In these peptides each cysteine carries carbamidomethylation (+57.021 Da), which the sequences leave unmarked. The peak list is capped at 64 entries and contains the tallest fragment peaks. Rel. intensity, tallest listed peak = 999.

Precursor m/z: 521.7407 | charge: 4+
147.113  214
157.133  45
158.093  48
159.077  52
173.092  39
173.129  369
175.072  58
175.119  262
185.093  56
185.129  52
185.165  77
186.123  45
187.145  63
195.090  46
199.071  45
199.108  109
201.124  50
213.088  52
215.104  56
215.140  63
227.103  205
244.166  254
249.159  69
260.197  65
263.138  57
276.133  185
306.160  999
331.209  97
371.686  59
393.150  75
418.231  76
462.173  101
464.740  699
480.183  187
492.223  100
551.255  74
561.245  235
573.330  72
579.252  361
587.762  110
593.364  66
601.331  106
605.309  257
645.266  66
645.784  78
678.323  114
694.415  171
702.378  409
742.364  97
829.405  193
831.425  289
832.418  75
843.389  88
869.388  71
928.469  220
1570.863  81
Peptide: ESGHSVVVDSEESHLADMR
P(correct): 0.90
Other candidates: n/a
Modifications: none; Molecular formula: C84H134N26O34S; Calculated monoisotopic mass: 2082.9276 Da; Error: +2.9 ppm; Cleavages seen: 8 of 18
Labelled peaks: y2 at 306.160; b6-H2O at 579.252; y1 at 175.119; y5 at 605.309; y7 at 829.405; b5-H2O at 480.183; b7-H2O at 678.323; y10++ at 587.762; y4 at 492.223; y6 at 742.364; b4-H2O at 393.150; y11++ at 645.266; y6++ at 371.686; y1-NH3 at 158.093; b2-H2O at 199.071

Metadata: Source species: Mus musculus. For digestion, trypsin was used. Acquisition was done on Q Exactive.